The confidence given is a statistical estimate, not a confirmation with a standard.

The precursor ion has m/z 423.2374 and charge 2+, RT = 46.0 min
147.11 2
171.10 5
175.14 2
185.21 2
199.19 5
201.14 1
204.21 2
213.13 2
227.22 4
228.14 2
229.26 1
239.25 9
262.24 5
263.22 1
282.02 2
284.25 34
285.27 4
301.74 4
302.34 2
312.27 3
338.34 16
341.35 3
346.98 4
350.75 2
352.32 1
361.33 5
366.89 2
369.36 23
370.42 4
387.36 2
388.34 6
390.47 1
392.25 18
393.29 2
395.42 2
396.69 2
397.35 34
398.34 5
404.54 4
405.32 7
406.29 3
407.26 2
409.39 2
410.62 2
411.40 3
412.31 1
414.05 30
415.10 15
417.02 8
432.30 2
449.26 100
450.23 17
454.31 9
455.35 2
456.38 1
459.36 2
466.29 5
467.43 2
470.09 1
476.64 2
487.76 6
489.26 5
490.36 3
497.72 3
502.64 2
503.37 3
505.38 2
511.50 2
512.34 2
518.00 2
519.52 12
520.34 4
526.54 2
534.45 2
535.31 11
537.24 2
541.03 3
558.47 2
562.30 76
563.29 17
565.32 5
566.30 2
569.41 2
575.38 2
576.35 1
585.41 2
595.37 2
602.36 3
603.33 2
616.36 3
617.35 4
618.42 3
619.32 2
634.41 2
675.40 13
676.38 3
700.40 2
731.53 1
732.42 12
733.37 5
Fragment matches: 171.10 [b2]; 175.14 [y1]; 284.25 [b3]; 338.34 [y6++]; 369.36 [a4]; 392.25 [y3]; 393.29 [y3 isotope]; 397.35 [b4]; 398.34 [b4 isotope]; 414.05 [p-H2O++]; 449.26 [y4]; 450.23 [y4 isotope]; 454.31 [b5]; 455.35 [b5 isotope]; 511.50 [b6]; 562.30 [y5]; 563.29 [y5 isotope]; 675.40 [y6]; 676.38 [y6 isotope]; 732.42 [y7]; 733.37 [y7 isotope]
Ranking:
1. IGIIGGC(cam)R: almost certain, 99%
Chemical formula: C35H64N12O10S
Calculated monoisotopic mass: 844.4589 Da
Precursor error: +1.6 ppm
Explained intensity: 63%
Backbone bonds with an ion: 7 of 7
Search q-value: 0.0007
Source protein: ATP-dependent (S)-NAD(P)H-hydrate dehydratase (A0A8W8LG65)
Position in protein: 62-69
Observed mass: 844.460 Da
Order taken from the database: none

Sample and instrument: The sample derives from Magallana gigas. The sample: material: gill mitochondria; extract: phosphoprotein-enriched mitochondrial proteins. The proteins were cleaved with trypsin. Fragmentation mode: CID. Expect fragment mass errors of up to 0.5 m/z.